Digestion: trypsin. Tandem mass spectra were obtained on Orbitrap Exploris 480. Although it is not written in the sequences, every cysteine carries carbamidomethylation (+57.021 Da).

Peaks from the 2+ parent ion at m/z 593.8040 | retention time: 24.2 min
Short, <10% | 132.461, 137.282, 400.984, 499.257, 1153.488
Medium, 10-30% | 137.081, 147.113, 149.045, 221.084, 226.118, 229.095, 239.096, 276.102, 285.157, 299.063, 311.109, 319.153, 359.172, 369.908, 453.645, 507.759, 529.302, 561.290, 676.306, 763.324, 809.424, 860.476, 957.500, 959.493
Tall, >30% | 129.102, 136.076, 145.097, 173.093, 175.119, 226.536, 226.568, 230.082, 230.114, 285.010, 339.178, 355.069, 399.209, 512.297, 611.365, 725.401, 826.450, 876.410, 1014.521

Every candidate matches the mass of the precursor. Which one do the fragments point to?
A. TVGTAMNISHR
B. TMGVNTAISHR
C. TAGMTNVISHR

C
Number of matched b and y ions: 3 for A, 3 for B and 11 for C.

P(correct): 0.99
Peaks accounted for:
230.114 b_3
826.450 y_7
145.097 a_2
1014.521 y_9
725.401 y_6
175.119 y_1
512.297 y_4
173.093 b_2
399.209 y_3
611.365 y_5
957.500 y_8
507.759 y_9++
809.424 y_7-NH3
499.257 y_9-NH3++